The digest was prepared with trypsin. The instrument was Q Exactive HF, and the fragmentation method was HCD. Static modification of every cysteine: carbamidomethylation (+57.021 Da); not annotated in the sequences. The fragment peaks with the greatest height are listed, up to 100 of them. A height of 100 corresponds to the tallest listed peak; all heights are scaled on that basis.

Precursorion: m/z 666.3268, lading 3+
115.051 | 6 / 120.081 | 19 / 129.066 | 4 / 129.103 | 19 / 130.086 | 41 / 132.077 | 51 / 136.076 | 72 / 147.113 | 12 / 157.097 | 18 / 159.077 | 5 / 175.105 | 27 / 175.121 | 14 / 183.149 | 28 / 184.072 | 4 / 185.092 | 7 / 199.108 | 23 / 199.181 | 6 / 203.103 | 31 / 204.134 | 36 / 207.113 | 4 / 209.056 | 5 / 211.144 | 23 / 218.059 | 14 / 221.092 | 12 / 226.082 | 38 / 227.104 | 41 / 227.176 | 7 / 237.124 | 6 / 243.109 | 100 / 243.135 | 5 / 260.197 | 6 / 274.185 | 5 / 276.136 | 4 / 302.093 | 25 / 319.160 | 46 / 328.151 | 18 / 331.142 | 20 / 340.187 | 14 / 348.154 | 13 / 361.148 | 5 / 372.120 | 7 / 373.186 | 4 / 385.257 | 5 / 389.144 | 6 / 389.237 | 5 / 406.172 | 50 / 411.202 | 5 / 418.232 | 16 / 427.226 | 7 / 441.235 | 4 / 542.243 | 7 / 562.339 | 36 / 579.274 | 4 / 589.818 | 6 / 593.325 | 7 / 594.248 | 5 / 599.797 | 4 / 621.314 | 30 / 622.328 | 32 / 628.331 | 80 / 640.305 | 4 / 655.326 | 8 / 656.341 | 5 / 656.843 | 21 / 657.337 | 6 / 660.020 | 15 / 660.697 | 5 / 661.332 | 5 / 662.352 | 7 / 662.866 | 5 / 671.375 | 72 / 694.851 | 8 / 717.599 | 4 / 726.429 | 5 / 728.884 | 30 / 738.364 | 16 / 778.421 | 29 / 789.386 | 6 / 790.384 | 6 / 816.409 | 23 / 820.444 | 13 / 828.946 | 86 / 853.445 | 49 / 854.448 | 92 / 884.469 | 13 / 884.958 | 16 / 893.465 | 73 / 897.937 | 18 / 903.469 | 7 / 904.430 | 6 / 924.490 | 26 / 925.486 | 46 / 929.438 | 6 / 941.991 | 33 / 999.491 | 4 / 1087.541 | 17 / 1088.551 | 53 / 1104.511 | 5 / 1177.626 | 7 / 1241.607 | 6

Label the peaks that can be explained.
immonium F at 120.081, y1-18 at 129.103, y1-17 at 130.086, immonium Y at 136.076, y1 at 147.113, a2 at 175.105, b2-18 at 185.092, b2 at 203.103, y2 at 204.134, y3 at 319.160, b3-18 at 348.154, y4 at 418.232, y11(2+) at 621.314, y12(2+) at 694.851, y13(2+) at 738.364, b14(2+) at 790.384, y15(2+) at 816.409, y16(2+) at 897.937, y11-64 at 1177.626, y11 at 1241.607

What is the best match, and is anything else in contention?
#1 TTYGVSFPM[Oxidation]HELTVVN[Deamidated]GK: 99%